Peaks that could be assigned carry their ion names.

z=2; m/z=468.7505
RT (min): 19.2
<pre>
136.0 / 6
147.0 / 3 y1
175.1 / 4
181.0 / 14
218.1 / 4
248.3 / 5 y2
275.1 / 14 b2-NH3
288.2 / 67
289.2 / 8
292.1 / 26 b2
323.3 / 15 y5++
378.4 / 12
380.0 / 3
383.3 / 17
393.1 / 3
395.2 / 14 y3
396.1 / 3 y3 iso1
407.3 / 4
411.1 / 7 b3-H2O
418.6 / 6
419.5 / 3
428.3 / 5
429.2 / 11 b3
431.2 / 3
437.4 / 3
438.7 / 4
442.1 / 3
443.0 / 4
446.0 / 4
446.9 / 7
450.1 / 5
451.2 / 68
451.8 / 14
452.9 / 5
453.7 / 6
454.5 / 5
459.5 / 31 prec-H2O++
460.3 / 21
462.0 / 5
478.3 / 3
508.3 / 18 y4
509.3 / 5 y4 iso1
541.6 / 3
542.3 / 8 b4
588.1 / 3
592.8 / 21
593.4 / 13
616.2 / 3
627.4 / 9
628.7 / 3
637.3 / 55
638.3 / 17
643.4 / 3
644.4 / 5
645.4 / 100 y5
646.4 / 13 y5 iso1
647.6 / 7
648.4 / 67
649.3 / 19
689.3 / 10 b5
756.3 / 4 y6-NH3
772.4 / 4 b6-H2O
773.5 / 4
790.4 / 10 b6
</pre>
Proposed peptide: YQHLFTK, 0.99
Formula: C45H65N11O11; Monoisotopic mass: 935.4865 Da; Error: -0.1 ppm; From protein: Uncharacterized protein (NWMN_0259, A0A0H3KDX1); Residues: 10-16; Taxon: Staphylococcus aureus; Neutral mass: 935.486 Da; Stretches of unproven order: Y1-Q2

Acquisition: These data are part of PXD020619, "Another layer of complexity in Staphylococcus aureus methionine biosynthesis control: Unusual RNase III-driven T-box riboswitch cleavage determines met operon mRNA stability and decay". Species: Staphylococcus aureus subsp. aureus str. Newman. The sample: strain: Newman; material: cells; medium: chemically defined medium without methionine; treatment: methionine addition after methionine deprivation; dose: 10 mM methionine; time: 240 min after methionine addition; method: Orbitrap Elite, label-free. The proteins underwent trypsin digestion. Fragmentation type: CID. Fragments were measured at unit resolution, so match them within 0.5 m/z.